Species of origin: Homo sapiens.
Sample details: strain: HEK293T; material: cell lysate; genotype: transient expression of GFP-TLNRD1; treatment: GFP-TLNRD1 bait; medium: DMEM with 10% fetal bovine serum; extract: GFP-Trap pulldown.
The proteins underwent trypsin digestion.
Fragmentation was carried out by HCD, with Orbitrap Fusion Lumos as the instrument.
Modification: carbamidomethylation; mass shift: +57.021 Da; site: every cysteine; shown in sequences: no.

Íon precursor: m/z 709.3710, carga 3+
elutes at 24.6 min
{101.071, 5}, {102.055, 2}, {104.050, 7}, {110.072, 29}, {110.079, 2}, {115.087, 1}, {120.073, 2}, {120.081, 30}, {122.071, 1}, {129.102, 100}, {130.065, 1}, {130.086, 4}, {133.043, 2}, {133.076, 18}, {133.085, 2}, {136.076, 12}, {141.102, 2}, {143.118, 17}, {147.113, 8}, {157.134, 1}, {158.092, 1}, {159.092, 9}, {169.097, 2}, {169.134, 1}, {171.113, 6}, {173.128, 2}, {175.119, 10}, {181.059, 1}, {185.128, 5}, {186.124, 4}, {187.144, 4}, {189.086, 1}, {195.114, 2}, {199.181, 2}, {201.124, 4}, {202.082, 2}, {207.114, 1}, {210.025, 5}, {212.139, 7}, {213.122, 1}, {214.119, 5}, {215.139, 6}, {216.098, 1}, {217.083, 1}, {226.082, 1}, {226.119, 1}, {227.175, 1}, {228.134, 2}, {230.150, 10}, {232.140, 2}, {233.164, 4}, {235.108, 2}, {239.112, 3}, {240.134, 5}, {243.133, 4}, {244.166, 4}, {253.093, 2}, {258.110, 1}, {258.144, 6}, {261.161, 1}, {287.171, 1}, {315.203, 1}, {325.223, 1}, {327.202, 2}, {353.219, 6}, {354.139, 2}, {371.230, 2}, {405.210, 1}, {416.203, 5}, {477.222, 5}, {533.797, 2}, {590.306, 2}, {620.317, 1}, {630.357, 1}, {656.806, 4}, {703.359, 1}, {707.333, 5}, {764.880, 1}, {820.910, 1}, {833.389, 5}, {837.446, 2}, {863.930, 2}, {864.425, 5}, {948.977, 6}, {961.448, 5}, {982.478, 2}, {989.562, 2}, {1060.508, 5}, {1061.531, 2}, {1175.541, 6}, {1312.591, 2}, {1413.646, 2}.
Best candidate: TKGLSILTHDVQS(+27.99)QLNMGR (very likely, 90%)
Error: -1.8 ppm
Intensity explained: 29%
Backbone bonds with an ion: 13 of 18
Protein match: Talin rod domain-containing protein 1 (TLNRD1, Q9H1K6)
Species: Homo sapiens
Neutral mass: 2125.091 Da
Peak annotations: 101.07 is immonium Q, 110.07 is immonium H, 158.09 is y1-NH3, 175.12 is y1, 212.14 is b2-H2O, 213.12 is b2-NH3, 230.15 is b2, 232.14 is y2, 239.11 is y4++, 240.13 is internal-GLS-H2O, 258.14 is internal-GLS, 287.17 is b3, 354.14 is internal-THD, 371.23 is internal-GLSI, 477.22 is y4, 533.80 is b10++, 590.31 is y5, 656.81 is y11++, 703.36 is prec-H2O+++, 707.33 is y12++, 833.39 is y7, 863.93 is y15++, 948.98 is y17++, 961.45 is y8, 1060.51 is y9, 1175.54 is y10, 1312.59 is y11, 1413.65 is y12